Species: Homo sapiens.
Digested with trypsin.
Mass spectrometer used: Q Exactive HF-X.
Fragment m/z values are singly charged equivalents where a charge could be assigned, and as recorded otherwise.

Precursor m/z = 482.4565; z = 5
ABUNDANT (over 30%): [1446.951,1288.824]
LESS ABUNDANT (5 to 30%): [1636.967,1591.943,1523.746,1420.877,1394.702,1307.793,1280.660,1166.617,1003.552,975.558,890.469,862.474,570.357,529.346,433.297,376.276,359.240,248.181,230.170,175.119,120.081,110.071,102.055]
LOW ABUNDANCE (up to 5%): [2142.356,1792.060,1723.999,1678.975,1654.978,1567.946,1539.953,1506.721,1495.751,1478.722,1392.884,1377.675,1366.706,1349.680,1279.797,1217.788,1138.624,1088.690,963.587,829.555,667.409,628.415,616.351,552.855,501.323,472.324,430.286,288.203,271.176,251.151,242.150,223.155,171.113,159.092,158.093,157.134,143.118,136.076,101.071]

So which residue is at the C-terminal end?
That is arginine (R).

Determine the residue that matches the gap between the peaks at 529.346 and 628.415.
The gap equals 99.069 and corresponds to valine (V), which has a residue mass of 99.068.

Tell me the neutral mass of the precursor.
2407.246 Da, obtained as 5 × (m/z − 1.00728).

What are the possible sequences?
(+229.16)-HIDSAHLYNNEEQVGLAIR [confident]

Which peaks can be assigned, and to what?
y5 529.346
b10 1394.702
b6 890.469
b9 1280.660
intact tag 230.170
imm(H) 110.071
b7 1003.552
y3 359.240
y1 175.119
b11 1523.746
imm(E) 102.055
a7 975.558
a6 862.474
b8 1166.617
imm(Q) 101.071
imm(Y) 136.076
y4 472.324
b10-17 1377.675
y6 628.415
b11-17 1506.721
a10 1366.706
y2 288.203
internal GLA 242.150
y2-17 271.176
a11 1495.751
a8 1138.624
y1-17 158.093

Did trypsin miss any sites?
No, none.

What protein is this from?
Aldo-keto reductase family 1 member C1 (AKR1C1, Q04828), residues 48 to 66 (shared; other genes: 1).